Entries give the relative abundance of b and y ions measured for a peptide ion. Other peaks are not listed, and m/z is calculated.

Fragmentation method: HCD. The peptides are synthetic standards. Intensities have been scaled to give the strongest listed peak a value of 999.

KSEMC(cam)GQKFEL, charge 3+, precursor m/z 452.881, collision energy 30
132.102 999 y1
216.134 53 b2
261.145 27 y2
345.177 186 b3
408.213 13 y3
475.215 53 b8^2+
476.217 333 b4
536.308 133 y4
548.749 333 b9^2+
613.271 346 b10^2+
636.248 93 b5
664.366 27 y5
693.269 53 b6
721.388 133 y6
821.328 226 b7
949.423 80 b8

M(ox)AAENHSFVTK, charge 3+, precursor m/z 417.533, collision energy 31
147.113 679 y1
219.080 180 b2
248.160 999 y2
347.229 310 y3
359.698 170 y6^2+
416.719 150 y7^2+
481.241 90 y8^2+
494.297 280 y4
516.759 250 y9^2+
533.202 90 b5
552.278 90 y10^2+
581.329 509 y5
718.388 130 y6
832.431 80 y7
961.474 40 y8

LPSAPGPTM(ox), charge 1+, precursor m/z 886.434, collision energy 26
364.154 60 y3
369.213 20 b4
421.175 20 y4
466.266 20 b5
518.228 999 y5
523.287 40 b6
589.265 100 y6
676.297 20 y7
721.388 40 b8
773.350 50 y8

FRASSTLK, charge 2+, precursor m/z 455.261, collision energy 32
147.113 699 y1
260.197 160 y2
304.177 40 b2
325.666 20 b6^2+
361.245 20 y3
375.214 10 b3
462.246 50 b4
535.309 20 y5
549.278 140 b5
650.326 999 b6
763.410 490 b7

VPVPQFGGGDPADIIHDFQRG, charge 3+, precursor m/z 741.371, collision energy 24
197.128 272 b2
296.197 272 b3
380.180 182 y6^2+
622.294 182 y5
634.823 726 y11^2+
759.353 272 y6
777.868 182 y15^2+
851.403 272 y16^2+
872.437 91 y7
954.468 272 b10
963.958 999 y18^2+
1013.492 91 y19^2+
1237.585 91 b13

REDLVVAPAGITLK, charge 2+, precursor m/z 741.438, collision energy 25
147.113 310 y1
260.197 280 y2
286.151 40 b2
361.245 500 y3
401.178 500 b3
474.329 60 y4
476.267 90 b9^2+
504.777 250 b10^2+
514.262 50 b4
531.350 150 y5
561.319 140 b11^2+
611.843 420 b12^2+
613.330 180 b5
668.385 30 b13^2+
699.440 410 y7
712.399 480 b6
770.477 230 y8
783.436 999 b7
869.545 110 y9
951.526 240 b9
968.614 40 y10
1008.547 480 b10
1081.698 340 y11
1121.631 529 b11
1196.725 40 y12
1222.679 430 b12
1335.763 360 b13

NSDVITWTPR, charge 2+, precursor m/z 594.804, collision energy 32
175.119 40 y1
202.082 529 b2
272.172 150 y2
317.109 500 b3
373.219 180 y3
416.178 220 b4
529.262 20 b5
559.299 250 y4
660.346 949 y5
773.430 999 y6
872.499 350 y7
987.526 450 y8
1074.558 50 y9

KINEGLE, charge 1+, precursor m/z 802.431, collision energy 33
148.060 285 y1
242.186 83 b2
261.145 143 y2
318.166 155 y3
356.229 380 b3
447.209 166 y4
485.272 642 b4
542.293 321 b5
561.251 488 y5
655.377 999 b6
674.336 107 y6

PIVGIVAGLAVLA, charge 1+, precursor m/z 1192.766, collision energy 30
211.144 330 b2
310.213 410 b3
367.234 909 b4
480.318 999 b5
579.386 649 b6
614.387 10 y7
650.424 420 b7
707.445 569 b8
820.529 390 b9
891.566 490 b10
990.635 150 b11

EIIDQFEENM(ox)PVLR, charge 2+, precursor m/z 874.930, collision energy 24
175.119 360 y1
243.134 719 b2
288.203 260 y2
356.218 180 b3
387.271 30 y3
471.245 160 b4
484.324 969 y4
575.782 60 y9^2+
599.304 210 b5
631.360 270 y5
639.811 130 y10^2+
697.324 100 y11^2+
745.403 380 y6
746.372 200 b6
753.867 310 y12^2+
874.445 989 y7
875.415 939 b7
1003.488 999 y8
1118.500 50 b9
1150.556 969 y9
1265.535 190 b10
1278.615 270 y10
1393.642 649 y11
1461.657 30 b12
1506.726 130 y12
1574.741 30 b13

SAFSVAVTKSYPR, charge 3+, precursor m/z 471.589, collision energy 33
159.076 460 b2
175.119 100 y1
272.172 110 y2
306.145 60 b3
325.685 50 y5^2+
376.208 130 y6^2+
425.743 190 y7^2+
435.235 100 y3
461.261 509 y8^2+
510.795 330 y9^2+
522.267 519 y4
554.311 649 y10^2+
627.846 430 y11^2+
650.362 400 y5
663.364 30 y12^2+
751.410 999 y6
850.478 430 y7
921.515 659 y8
1020.584 120 y9
1107.616 60 y10

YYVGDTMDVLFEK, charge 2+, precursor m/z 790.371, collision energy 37
147.113 280 y1
276.155 280 y2
327.134 999 b2
423.224 569 y3
536.308 569 y4
635.376 260 y5
750.403 130 y6
881.444 579 y7
982.491 140 y8
1097.518 50 y9
1154.540 400 y10
1253.608 180 y11

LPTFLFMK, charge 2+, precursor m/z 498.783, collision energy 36
147.113 410 y1
211.144 170 b2
278.153 440 y2
312.192 50 b3
425.222 559 y3
442.241 450 y7^2+
459.260 320 b4
538.306 360 y4
685.374 659 y5
786.422 999 y6
883.475 320 y7

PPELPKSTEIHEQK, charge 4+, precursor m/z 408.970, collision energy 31
147.113 363 y1
195.113 182 b2
271.140 318 y4^2+
275.171 261 y2
324.155 443 b3
327.682 250 y5^2+
392.203 23 y6^2+
399.547 136 y10^3+
404.214 216 y3
410.556 68 b11^3+
437.239 999 b4
442.727 148 y7^2+
453.570 23 b12^3+
486.243 318 y8^2+
490.258 114 b9^2+
496.256 79 b13^3+
512.607 885 y13^3+
534.292 159 b5
541.273 738 y4
546.800 34 b10^2+
550.291 227 y9^2+
598.817 863 y10^2+
615.330 91 b11^2+
654.357 295 y5
655.359 318 y11^2+
662.387 114 b6
679.851 57 b12^2+
719.880 182 y12^2+
783.400 238 y6
884.447 159 y7
971.479 397 y8
979.509 23 b9
1099.574 34 y9
1196.627 57 y10